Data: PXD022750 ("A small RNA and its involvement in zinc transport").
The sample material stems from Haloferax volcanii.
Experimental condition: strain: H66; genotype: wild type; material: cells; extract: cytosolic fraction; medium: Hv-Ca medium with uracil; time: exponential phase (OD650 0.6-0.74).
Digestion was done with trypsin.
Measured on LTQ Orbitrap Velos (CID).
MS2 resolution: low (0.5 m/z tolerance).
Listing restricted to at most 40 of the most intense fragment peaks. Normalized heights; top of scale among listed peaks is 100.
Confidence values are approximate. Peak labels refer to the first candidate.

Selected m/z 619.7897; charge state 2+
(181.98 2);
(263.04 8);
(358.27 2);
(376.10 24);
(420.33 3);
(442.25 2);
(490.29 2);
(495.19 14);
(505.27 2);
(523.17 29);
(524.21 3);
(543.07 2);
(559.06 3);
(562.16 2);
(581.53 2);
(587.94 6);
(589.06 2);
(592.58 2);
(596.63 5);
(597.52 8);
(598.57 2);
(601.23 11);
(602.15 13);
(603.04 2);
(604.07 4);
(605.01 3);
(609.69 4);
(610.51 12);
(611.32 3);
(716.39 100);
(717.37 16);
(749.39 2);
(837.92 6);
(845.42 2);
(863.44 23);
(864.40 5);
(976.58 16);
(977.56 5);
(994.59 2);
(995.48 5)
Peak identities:
y4: 490.29
y6: 716.39
y7: 863.44
y8: 976.58
b2: 263.04
b3: 376.10
b4: 523.17
b6: 749.39
y5-18: 601.23
y7-18: 845.42
b3-18: 358.27
b4-18: 505.27
a4: 495.19
b5-18 or y5-17: 602.15
p-18(2+): 610.51
b4 iso1: 524.21
y6 iso1: 717.37
y7 iso1: 864.40
y8 iso1: 977.56
Peptide candidates:
  DM[Oxidation]LFPETVDR | firm, 99%
Error: -0.0 ppm
Explained intensity: 81%
Bond coverage: 4 of 9
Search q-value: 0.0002
Observed mass: 1237.565 Da
Order taken from the database: D1-M2, P5-E6, T7-R10